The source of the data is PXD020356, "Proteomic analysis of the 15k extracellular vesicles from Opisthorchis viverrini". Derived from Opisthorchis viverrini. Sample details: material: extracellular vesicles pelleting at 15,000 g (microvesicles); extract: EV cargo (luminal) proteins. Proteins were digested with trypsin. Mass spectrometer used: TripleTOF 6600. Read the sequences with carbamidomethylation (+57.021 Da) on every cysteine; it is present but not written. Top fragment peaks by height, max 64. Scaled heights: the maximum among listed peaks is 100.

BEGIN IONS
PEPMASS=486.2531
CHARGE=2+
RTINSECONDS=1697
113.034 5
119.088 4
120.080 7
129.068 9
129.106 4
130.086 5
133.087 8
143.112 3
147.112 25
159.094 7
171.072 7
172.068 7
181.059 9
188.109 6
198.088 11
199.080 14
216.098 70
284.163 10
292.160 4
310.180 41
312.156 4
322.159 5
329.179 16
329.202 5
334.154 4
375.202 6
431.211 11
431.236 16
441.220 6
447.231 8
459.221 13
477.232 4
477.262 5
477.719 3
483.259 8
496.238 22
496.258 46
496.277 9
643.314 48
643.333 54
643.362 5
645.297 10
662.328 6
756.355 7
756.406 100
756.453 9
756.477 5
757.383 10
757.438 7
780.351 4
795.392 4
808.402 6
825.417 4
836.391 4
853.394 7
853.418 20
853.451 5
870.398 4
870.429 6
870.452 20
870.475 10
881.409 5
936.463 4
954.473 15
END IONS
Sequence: TNLFWYK 0.99
Monoisotopic mass: 970.4913 Da
Error: +0.4 ppm
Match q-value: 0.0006
Protein: C2 domain-containing protein (T265_03596, A0A074ZR69)
Residues: 1261-1267
Measured neutral mass: 970.492 Da
Order not shown by the fragments: none
Assigned peaks:
  120.080 imm F
  130.086 y_1-NH3
  147.112 y_1
  159.094 imm W
  198.088 b_2-H2O
  216.098 b_2
  310.180 y_2
  312.156 b_3-NH3
  322.159 y_4 2+
  329.179 b_3
  334.154 FW internal
  375.202 NLF internal
  459.221 b_4-NH3
  496.258 y_3
  643.333 y_4
  645.297 b_5-NH3
  662.328 b_5
  756.406 y_5
  853.418 y_6-NH3
  870.452 y_6